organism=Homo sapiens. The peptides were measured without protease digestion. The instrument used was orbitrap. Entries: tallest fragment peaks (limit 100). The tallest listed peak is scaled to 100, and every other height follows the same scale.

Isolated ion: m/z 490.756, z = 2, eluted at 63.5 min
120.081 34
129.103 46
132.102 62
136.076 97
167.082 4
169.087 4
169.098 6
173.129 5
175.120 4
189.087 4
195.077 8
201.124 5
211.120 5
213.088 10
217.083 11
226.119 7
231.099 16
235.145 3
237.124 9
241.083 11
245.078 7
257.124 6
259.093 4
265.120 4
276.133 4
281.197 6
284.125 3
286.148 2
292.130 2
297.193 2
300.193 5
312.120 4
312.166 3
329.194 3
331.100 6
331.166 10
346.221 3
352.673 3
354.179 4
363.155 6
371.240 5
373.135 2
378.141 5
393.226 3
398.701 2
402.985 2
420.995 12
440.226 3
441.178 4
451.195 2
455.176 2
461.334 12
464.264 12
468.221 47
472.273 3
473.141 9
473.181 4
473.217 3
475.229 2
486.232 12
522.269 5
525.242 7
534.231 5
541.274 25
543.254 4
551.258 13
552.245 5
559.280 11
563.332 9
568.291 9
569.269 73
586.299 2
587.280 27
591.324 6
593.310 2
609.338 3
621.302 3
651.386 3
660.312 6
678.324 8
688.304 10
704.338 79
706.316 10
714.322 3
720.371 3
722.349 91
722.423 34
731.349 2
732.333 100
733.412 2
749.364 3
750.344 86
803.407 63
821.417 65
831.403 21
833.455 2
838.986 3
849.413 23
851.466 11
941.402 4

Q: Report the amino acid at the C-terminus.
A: Leucine or isoleucine, symbol L/I.

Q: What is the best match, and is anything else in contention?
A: EEARTYVL
How sure: 99%

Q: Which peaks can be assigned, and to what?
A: y1+ 132.10 | y5+ 651.39 | y6+ 722.42 | y7+ 851.47 | b2+ 259.09 | b4+ 486.23 | b5+ 587.28 | b6+ 750.34 | b7+ 849.41 | y7-H2O+ 833.46 | b2-H2O+ 241.08 | b3-H2O+ 312.12 | b4-H2O+ 468.22 | b5-H2O+ 569.27 | b6-H2O+ 732.33 | b7-H2O+ 831.40 | a2+ 231.10 | a6+ 722.35 | a7+ 821.42 | internal TY-CO 237.12 | internal TY 265.12 | internal ART 329.19 | immonium Y 136.08

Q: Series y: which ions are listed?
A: y1, y5, y6 and y7.

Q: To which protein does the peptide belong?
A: Mitogen-activated protein kinase kinase kinase 6 (MAP3K6, O95382), residues 1200 to 1207.